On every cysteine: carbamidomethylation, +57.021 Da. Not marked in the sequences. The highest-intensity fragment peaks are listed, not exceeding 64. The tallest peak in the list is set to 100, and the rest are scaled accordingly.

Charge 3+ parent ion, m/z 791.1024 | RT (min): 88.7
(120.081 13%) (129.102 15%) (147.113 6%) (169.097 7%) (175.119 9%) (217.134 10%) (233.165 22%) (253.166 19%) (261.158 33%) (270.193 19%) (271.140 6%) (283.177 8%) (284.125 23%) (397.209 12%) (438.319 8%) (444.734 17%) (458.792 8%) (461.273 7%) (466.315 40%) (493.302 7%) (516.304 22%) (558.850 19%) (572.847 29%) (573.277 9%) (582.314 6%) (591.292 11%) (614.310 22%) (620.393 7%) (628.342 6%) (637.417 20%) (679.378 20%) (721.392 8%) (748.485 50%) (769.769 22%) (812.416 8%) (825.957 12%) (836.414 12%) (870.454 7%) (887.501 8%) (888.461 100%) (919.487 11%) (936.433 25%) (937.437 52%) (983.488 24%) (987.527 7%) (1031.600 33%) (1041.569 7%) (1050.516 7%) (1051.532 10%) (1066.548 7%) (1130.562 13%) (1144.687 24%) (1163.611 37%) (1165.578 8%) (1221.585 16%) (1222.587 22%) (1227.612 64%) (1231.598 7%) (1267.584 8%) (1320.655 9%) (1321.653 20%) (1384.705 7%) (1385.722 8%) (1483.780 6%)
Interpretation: LRPVPGKPADLPFFDLM(ox)SIGGK
Posterior probability: 99%
PTMs: oxidation on M17 | Theoretical neutral mass: 2370.2770 Da | Mass error: +3.5 ppm | Cleavages seen: 14 of 21 | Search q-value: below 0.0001 | Taxon: Pisum sativum
Fragment annotation:
mz,ion
147.113,y1
261.158,y3
461.273,y5
721.392,y7
836.414,y8
983.488,y9
1130.562,y10
1227.612,y11
614.310,y11 2+
812.416,y15 2+
270.193,b2
466.315,b4
620.393,b6
748.485,b7
458.792,b9 2+
1031.600,b10
516.304,b10 2+
1144.687,b11
572.847,b11 2+
825.957,b15 2+
129.102,y1-H2O
919.487,y9-CH4SO
1163.611,y11-CH4SO
253.166,b2-NH3
175.119,b3-H2O 2+
438.319,a4
769.769,prec-CH4SO 3+
169.097,PA internal
283.177,PGK internal
284.125,PAD internal
397.209,PADL internal
120.081,immonium F

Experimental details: Organism: Lathyrus oleraceus. The study asks how lipids move from the chloroplast envelope to the thylakoid membrane, testing for direct membrane contacts. Pea chloroplast membranes were split into inner envelope and thylakoid fractions and then separated on continuous sucrose gradients. Serial gradient fractions were profiled by proteomics to find proteins enriched in an intermediate-density membrane population. Sample conditions: material: chloroplast membrane fraction; extract: sucrose gradient membrane fraction, in-gel tryptic digest. Enzyme used for proteolysis: trypsin. Instrument = Orbitrap Eclipse.